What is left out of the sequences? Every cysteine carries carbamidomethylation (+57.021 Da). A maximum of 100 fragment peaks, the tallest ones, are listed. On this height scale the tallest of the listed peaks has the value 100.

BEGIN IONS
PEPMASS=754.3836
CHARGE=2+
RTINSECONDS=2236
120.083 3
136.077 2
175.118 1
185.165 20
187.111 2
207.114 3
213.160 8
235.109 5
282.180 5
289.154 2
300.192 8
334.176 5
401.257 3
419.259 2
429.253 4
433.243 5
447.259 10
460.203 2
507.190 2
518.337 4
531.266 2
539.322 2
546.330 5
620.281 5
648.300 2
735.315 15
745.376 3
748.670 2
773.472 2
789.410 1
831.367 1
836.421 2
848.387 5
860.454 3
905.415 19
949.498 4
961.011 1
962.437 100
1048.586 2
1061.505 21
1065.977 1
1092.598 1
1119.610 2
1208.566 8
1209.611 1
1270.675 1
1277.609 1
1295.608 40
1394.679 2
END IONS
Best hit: IVSFVGGLDLCDGR
Assignment confidence: 65%
Not ruled out: IVSFVGGIDLCDGR (confidence 30%)
Measured neutral mass: 1506.753 Da
Annotated peaks for the first candidate: F immonium = 120.08 | y(1) = 175.12 | a(2) = 185.17 | SF-CO internal = 207.11 | b(2) = 213.16 | SF internal = 235.11 | b(3)-H2O = 282.18 | b(3) = 300.19 | VSF internal = 334.18 | b(4)-H2O = 429.25 | VSFV internal = 433.24 | b(4) = 447.26 | y(4) = 507.19 | a(5) = 518.34 | y(10)(2+) = 531.27 | b(5) = 546.33 | y(5) = 620.28 | y(12)(2+) = 648.30 | y(6) = 735.32 | p-H2O(2+) = 745.38 | y(7)-NH3 = 831.37 | y(7) = 848.39 | y(8) = 905.42 | y(9) = 962.44 | y(10) = 1061.51 | y(11) = 1208.57 | y(12)-H2O = 1277.61 | y(12) = 1295.61 | y(13) = 1394.68

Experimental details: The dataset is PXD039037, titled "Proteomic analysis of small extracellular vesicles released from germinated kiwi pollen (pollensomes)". Species: Actinidia chinensis. Conditions of this sample: material: extracellular vesicles from pollen; treatment: germinated pollen; medium: germination medium (10% sucrose, boric acid, calcium nitrate). enzyme=trypsin. Acquired on TripleTOF 6600.